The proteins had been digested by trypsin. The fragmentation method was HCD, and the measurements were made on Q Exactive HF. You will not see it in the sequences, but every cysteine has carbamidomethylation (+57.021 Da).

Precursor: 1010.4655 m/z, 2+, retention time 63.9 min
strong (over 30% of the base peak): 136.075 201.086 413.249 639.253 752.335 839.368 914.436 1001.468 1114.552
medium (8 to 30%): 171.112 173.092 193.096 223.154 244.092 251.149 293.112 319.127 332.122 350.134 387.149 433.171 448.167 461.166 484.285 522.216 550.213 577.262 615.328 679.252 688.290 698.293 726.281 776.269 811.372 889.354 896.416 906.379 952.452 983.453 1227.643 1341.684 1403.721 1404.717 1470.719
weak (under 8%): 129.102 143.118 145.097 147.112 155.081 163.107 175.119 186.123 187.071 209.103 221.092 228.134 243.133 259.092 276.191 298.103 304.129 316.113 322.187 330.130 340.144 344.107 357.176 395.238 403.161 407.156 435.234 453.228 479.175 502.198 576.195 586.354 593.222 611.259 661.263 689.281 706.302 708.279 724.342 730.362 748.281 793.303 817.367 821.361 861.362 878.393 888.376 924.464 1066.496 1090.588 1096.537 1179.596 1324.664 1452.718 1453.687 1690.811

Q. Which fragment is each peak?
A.
ion	m/z
y1 +K	147.112
y3 +H[+15.9949]I	413.249
y4 +A	484.285
y5 +M	615.328
y8 +PSD	914.436
y9 +S	1001.468
y10 +L	1114.552
y11 +L	1227.643
y12 +N	1341.684
y13 +E	1470.719
y15 +GY	1690.811
b2 +AE	201.086
b3 +E	330.130
b4 +G	387.149
b5 +Y	550.213
b6 +E	679.252
b7 +N	793.303
b8 +L	906.379
y1-H2O	129.102
y3-H2O	395.238
y8-H2O	896.416
y9-H2O	983.453
y10-H2O	1096.537
y12-NH3	1324.664
y13-H2O	1452.718
y13-NH3	1453.687
b7-NH3	776.269
b8-H2O	888.376
b8-NH3	889.354
a2	173.092
a5	522.216
internal EG	187.071
internal GY-CO	193.096
internal GY	221.092
internal NL	228.134
internal EN	244.092
internal EE	259.092
internal YE	293.112
internal EEG-H2O	298.103
internal EEG	316.113
internal EGY-H2O	332.122
internal EGY	350.134
internal ENL	357.176
internal YEN	407.156
internal EEGY	479.175
internal PSDMA	502.198
immonium Y	136.075

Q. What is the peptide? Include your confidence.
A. AEEGYENLLSPSDMAH[+15.9949]IK 0.90; alternatively AEEGYENLLSPSDM[+15.9949]AHIK 0.10
The doubt is over which residue is modified.

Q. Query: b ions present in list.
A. b2, b3, b4, b5, b6, b7 and b8.